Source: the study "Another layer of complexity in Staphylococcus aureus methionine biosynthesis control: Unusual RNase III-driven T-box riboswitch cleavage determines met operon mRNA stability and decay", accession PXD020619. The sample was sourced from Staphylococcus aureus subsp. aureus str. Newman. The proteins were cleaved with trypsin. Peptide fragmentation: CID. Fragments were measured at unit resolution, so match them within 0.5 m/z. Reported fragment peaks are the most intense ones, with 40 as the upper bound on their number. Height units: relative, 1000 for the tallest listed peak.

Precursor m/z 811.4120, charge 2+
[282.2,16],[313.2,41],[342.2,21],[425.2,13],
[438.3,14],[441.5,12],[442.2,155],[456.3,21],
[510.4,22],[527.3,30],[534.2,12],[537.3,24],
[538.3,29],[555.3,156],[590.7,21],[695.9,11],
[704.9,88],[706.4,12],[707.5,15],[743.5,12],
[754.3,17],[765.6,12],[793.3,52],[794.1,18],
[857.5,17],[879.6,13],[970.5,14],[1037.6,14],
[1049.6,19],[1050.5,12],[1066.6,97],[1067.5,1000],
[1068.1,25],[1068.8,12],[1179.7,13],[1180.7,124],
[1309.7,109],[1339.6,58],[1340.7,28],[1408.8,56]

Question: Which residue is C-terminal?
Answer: It is lysine (K).

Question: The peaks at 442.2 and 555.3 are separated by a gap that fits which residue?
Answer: Difference 113.1, in line with leucine or isoleucine (L/I) (residue mass 113.1).

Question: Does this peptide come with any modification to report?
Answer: Yes (a heavy SILAC label on K14).

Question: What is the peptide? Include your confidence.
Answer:
- NVVEIPLNDEEQSK[Label:13C(6)15N(2)], probability 99%

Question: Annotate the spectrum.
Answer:
* 313.2 = b3
* 442.2 = b4
* 527.3 = a5
* 537.3 = b5-H2O
* 538.3 = b5-NH3
* 555.3 = b5
* 590.7 = y10 2+
* 704.9 = y12 2+
* 1067.5 = y9
* 1180.7 = y10
* 1309.7 = y11
* 1408.8 = y12

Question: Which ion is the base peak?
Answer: The peak at m/z 1067.5 is assigned to y9, which represents the last 9 residues (PLNDEEQSK), charge 1+.

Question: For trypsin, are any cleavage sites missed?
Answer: No missed cleavages.

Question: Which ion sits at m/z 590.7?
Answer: Peak m/z 590.7 -> y10 2+: the last 10 residues (IPLNDEEQSK), charge 2+.